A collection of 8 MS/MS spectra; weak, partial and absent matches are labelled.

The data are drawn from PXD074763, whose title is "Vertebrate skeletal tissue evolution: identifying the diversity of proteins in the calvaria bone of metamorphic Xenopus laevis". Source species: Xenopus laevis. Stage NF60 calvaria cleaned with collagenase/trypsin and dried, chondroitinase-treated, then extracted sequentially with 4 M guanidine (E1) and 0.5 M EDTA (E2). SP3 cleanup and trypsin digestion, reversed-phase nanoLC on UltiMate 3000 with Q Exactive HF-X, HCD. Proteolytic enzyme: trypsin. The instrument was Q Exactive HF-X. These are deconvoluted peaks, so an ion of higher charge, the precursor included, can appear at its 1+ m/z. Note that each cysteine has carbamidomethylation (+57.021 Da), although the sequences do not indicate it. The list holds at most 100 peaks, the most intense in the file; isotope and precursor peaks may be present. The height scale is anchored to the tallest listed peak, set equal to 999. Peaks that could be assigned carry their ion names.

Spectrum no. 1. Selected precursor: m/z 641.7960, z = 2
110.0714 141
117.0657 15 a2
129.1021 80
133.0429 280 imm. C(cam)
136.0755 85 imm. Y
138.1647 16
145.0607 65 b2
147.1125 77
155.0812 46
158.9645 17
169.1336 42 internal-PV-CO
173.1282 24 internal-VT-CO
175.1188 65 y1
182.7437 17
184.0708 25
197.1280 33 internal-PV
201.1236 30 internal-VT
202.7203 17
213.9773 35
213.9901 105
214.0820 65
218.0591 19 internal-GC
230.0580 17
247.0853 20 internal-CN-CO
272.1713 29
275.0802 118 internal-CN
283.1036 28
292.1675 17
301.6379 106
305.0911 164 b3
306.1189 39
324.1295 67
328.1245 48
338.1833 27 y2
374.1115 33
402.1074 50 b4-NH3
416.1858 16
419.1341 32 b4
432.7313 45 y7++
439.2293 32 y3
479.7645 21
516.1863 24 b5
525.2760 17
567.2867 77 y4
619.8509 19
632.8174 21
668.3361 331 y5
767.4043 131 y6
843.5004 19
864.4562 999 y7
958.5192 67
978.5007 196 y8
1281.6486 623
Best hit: SGCNPVTQTYR - very high
Formula: C52H83N17O19S; Matched intensity: 61%; Specificity: one end was not made by the enzyme

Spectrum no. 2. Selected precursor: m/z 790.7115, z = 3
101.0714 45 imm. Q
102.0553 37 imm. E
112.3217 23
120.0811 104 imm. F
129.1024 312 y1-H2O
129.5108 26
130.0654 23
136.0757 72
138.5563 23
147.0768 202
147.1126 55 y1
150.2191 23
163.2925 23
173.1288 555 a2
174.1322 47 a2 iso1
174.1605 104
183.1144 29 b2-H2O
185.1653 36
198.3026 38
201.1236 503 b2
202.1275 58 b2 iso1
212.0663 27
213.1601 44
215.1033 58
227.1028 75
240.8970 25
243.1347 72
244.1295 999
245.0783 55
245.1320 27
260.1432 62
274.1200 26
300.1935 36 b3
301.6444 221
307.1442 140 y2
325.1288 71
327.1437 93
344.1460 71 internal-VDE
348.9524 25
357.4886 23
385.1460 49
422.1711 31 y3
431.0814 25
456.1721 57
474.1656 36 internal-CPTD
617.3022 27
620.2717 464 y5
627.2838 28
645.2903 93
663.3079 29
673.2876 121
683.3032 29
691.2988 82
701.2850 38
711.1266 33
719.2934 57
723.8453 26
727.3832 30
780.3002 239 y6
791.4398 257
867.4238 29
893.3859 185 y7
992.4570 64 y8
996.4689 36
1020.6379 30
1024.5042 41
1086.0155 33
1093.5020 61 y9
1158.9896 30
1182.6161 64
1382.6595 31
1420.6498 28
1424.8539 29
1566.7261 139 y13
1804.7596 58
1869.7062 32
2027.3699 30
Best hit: SLVDEMKPTFQTVLCPTDCK via the M+1 peak - very high
Formula: C101H165N25O34S3; Matched intensity: 45%; Protein match: LRRNT domain-containing protein (XELAEV_18025287mg, A0A974D0J6); Organism: Xenopus laevis

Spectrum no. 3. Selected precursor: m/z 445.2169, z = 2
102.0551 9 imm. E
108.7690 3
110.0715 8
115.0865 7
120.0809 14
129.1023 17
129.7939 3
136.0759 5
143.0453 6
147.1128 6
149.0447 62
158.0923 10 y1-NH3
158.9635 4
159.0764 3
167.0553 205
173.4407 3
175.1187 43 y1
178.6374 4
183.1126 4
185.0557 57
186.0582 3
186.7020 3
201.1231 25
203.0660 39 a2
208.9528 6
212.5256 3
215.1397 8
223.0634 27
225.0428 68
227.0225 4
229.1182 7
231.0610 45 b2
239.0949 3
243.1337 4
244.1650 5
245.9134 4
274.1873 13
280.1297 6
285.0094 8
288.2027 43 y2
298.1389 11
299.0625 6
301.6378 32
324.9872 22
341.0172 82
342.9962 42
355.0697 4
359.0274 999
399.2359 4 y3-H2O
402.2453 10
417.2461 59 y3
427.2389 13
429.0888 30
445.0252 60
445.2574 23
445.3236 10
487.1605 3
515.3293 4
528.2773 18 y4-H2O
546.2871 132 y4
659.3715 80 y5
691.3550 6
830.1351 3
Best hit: DDLEELR - very high
Formula: C36H60N10O16; Matched intensity: 20%

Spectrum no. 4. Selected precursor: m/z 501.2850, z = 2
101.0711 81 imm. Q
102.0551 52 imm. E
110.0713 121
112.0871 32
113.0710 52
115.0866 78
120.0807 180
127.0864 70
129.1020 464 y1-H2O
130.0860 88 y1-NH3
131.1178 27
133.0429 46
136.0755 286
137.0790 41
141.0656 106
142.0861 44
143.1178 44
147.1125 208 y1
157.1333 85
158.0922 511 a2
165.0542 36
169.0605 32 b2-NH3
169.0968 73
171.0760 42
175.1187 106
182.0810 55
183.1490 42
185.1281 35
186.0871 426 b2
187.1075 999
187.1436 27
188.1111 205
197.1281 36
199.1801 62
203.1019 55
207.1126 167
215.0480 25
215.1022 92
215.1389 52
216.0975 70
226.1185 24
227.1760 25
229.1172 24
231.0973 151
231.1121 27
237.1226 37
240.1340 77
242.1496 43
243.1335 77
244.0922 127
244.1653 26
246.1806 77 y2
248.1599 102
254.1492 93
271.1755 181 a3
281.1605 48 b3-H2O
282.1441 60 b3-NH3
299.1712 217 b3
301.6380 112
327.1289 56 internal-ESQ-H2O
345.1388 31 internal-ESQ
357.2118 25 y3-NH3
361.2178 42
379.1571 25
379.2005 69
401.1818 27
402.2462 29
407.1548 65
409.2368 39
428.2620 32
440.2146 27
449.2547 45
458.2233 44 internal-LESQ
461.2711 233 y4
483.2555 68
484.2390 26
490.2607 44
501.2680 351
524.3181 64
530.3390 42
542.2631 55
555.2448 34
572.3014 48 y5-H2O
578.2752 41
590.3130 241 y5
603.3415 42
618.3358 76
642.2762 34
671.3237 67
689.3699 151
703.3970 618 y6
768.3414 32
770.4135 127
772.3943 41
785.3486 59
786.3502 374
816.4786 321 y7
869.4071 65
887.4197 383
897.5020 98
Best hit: NAILESQVK - very high
Formula: C43H76N12O15; Matched intensity: 37%

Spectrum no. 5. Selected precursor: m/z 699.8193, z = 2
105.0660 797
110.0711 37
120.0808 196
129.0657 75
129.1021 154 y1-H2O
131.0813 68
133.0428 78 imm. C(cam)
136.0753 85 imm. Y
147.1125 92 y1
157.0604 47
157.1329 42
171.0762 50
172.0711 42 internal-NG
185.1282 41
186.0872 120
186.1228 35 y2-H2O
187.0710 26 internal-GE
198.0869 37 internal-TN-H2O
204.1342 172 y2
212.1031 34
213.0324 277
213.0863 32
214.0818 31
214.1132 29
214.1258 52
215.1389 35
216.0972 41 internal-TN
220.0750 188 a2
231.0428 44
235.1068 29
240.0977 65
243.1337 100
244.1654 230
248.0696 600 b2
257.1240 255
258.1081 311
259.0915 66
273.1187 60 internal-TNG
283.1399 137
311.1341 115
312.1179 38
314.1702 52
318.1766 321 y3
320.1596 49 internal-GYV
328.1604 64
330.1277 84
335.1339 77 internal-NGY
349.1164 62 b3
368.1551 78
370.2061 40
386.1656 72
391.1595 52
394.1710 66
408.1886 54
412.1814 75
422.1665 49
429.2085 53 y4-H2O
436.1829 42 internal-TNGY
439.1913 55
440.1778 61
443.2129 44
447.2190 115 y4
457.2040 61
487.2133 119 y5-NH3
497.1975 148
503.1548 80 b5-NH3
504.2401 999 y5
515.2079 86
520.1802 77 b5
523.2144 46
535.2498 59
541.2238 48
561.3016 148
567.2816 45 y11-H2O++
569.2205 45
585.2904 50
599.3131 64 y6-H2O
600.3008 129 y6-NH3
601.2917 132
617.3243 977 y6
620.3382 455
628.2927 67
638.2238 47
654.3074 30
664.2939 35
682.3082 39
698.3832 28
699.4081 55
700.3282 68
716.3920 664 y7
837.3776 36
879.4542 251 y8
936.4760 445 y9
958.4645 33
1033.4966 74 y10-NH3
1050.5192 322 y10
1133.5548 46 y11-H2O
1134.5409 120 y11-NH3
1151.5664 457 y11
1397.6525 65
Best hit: SCTNGYVLGENGK - very high
Formula: C57H91N17O22S; Matched intensity: 55%; Protein match: coagulation factor Xa (f10.L, Q6PAG2); Organism: Xenopus laevis; Specificity: one end was not made by the enzyme

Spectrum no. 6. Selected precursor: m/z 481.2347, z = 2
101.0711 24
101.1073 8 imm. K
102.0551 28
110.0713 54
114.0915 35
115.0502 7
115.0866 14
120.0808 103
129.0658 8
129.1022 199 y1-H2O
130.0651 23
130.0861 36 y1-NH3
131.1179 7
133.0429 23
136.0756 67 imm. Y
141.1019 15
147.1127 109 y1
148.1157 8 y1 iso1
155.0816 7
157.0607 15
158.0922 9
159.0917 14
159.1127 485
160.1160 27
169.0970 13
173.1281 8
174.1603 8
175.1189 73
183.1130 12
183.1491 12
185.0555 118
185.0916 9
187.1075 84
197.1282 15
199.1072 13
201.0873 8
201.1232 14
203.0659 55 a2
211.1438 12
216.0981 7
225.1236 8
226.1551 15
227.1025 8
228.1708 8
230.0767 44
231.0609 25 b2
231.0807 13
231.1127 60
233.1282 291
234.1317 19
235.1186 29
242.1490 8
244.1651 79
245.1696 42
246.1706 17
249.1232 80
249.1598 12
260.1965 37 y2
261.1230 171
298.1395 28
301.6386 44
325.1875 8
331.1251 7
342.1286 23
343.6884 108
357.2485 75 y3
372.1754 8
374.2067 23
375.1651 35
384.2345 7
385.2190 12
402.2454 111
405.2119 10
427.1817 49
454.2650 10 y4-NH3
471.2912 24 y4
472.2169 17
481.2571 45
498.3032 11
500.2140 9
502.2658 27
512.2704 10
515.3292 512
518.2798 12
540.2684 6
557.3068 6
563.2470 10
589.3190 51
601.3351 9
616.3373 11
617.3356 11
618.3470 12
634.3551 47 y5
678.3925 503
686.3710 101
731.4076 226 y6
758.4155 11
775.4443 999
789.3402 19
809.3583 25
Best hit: DDPYNPLK - high
Formula: C43H64N10O15; Matched intensity: 15%; Protein match: Lysyl oxidase homolog (lox.S, A0A1L8HR08); Organism: Xenopus laevis; Specificity: one end was not made by the enzyme

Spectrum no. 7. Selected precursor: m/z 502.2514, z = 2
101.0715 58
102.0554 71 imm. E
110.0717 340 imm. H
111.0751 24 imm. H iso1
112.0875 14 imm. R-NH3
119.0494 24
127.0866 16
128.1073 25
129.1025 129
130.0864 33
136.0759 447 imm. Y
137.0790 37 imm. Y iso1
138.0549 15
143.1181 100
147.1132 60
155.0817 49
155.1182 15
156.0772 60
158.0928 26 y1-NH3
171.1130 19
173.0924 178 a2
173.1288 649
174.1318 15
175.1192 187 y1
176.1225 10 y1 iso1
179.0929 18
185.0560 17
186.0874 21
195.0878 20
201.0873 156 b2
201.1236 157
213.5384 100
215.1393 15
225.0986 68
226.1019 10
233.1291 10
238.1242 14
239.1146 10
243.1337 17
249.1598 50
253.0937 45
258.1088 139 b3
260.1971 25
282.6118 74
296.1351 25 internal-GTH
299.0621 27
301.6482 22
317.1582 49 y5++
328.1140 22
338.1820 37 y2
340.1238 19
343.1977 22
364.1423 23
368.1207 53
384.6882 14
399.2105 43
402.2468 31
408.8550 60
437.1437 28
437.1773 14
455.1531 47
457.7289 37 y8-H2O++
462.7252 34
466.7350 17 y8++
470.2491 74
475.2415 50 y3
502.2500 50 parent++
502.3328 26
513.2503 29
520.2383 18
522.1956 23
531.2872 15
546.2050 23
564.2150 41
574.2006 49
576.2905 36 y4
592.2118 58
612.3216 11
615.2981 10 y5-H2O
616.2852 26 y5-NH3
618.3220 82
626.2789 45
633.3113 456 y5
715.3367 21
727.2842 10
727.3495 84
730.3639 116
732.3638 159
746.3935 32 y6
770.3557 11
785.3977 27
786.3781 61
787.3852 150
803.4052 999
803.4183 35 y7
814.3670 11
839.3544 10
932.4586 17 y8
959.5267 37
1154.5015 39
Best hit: AEGIGTHYR - very high
Formula: C43H66N14O14; Matched intensity: 35%; Protein match: Prothrombin (f2.S, Q6DFJ5); Organism: Xenopus laevis; Specificity: one end was not made by the enzyme

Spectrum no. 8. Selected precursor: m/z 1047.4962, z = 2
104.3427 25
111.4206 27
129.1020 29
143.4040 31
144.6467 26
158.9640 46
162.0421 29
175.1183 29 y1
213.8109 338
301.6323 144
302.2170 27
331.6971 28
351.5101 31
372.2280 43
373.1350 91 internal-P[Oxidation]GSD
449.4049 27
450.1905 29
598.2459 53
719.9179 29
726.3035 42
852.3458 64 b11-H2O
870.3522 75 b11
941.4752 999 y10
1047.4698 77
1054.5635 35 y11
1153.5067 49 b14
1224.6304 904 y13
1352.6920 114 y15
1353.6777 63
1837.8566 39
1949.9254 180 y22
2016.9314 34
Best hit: GSP[Oxidation]GSDGPAGAP[Oxidation]GIP[Oxidation]GPQGVAGSR - very low